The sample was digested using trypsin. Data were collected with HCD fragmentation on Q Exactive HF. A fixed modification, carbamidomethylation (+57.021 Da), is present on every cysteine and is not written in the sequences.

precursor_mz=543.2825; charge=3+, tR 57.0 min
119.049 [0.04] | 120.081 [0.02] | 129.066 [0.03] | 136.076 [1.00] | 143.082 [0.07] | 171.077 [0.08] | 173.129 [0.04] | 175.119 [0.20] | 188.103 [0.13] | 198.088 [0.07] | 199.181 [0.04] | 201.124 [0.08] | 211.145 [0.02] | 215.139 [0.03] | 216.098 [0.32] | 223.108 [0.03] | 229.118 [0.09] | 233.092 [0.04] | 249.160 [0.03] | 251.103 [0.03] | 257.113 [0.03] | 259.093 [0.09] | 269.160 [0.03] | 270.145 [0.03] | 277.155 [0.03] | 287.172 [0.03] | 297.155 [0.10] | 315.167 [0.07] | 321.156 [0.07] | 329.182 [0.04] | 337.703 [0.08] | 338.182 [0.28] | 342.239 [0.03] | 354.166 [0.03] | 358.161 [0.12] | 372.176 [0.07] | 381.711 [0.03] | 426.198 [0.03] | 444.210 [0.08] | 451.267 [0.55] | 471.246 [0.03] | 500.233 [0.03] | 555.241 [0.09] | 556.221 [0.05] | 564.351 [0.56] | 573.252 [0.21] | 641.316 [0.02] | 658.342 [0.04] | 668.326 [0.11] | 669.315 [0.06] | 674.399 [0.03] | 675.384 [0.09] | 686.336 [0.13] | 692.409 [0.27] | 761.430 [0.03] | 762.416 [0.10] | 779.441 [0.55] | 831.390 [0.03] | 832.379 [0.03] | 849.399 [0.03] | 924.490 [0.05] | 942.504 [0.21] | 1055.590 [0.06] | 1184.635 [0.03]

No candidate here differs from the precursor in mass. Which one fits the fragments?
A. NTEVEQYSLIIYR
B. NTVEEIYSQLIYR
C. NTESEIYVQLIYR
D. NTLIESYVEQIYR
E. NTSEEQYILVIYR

The answer is NTVEEIYSQLIYR, option B.

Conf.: 99%
Peak labels: {"136.076": "Imm-Y", "173.129": "int TV-CO", "175.119": "y1", "188.103": "a2", "198.088": "b2-H2O", "201.124": "int TV", "216.098": "b2", "223.108": "int YS-CO", "229.118": "int VE", "233.092": "int YS-H2O", "249.160": "int IY-CO", "251.103": "int YS", "259.093": "int EE", "277.155": "int IY", "287.172": "a3", "297.155": "b3-H2O", "315.167": "b3", "321.156": "y2-NH3", "329.182": "int SQL", "338.182": "y2", "354.166": "int EEI-H2O", "358.161": "int VEE", "372.176": "int EEI", "381.711": "y6-NH3^2+", "426.198": "b4-H2O", "444.210": "b4", "451.267": "y3", "471.246": "int VEEI", "555.241": "b5-H2O", "556.221": "b5-NH3", "564.351": "y4", "573.252": "b5", "658.342": "a6", "668.326": "b6-H2O", "669.315": "b6-NH3", "675.384": "y5-NH3", "686.336": "b6", "692.409": "y5", "761.430": "y6-H2O", "762.416": "y6-NH3", "779.441": "y6", "831.390": "b7-H2O", "832.379": "b7-NH3", "849.399": "b7", "924.490": "y7-H2O", "942.504": "y7", "1055.590": "y8", "1184.635": "y9"}